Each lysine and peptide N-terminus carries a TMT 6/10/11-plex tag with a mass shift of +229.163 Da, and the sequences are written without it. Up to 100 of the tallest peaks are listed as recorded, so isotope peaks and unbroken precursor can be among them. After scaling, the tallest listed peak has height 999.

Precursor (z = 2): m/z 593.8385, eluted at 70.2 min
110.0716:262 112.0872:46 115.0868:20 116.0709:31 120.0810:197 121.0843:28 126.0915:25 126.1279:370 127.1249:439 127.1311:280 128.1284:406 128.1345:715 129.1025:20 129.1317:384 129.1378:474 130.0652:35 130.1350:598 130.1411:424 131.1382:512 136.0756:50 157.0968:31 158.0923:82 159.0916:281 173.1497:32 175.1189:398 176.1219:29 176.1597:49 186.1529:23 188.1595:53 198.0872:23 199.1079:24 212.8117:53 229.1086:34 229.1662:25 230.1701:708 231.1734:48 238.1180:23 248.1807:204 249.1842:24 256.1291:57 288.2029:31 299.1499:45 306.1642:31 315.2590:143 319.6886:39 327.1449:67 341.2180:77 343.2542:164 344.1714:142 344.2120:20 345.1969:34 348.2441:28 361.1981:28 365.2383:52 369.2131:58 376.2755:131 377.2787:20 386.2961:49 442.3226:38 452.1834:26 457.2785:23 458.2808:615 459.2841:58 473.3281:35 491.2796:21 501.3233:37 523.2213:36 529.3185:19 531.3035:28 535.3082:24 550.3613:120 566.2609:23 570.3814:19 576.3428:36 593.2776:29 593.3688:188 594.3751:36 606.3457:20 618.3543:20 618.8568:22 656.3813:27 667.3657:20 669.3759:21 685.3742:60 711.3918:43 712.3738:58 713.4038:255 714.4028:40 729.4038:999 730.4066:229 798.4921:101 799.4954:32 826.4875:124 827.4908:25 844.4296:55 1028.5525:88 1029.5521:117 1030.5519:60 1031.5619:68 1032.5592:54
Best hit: IDPTGIWR
Est. probability: 99%
Could also be: -
Modified residues: only the fixed ones; Formula: C52[13C]4H88N13[15N]O14; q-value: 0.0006; Protein: Synemin (SYNM, A0A9L0S1K2); Location: 1127-1134
Matched peaks: immonium R-NH3 (112.0872) | reporter ion (126.1279) | reporter ion (127.1249) | reporter ion (127.1311) | reporter ion (128.1284) | reporter ion (128.1345) | reporter ion (129.1317) | reporter ion (129.1378) | reporter ion (130.1350) | reporter ion (130.1411) | reporter ion (131.1382) | y1-NH3 (158.0923) | immonium W (159.0916) | y1 (175.1189) | y1+i (176.1219) | int. PT (199.1079) | whole tag (230.1701) | whole tag+i (231.1734) | int. PTG-H2O (238.1180) | int. PTG (256.1291) | a1 (315.2590) | b1 (343.2542) | y2-NH3 (344.1714) | y2 (361.1981) | int. PTGI (369.2131) | b2 (458.2808) | b2+i (459.2841) | y4 (531.3035) | b4 (656.3813) | y6-H2O (711.3918) | y6-NH3 (712.3738) | b5 (713.4038) | b5+i (714.4028) | y6 (729.4038) | y6+i (730.4066) | a6 (798.4921) | a6+i (799.4954) | b6 (826.4875) | b6+i (827.4908) | y7 (844.4296)

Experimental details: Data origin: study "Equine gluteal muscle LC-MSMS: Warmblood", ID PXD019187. The specimen is from Equus caballus. Sample conditions: strain: Warmblood; material: gluteus medius muscle; mixed groups: myofibrillar myopathy and control horses in one TMT10 set; extract: RIPA buffer protein extract, tryptic peptides. Protein digestion was performed with trypsin. Data were collected on Q Exactive HF.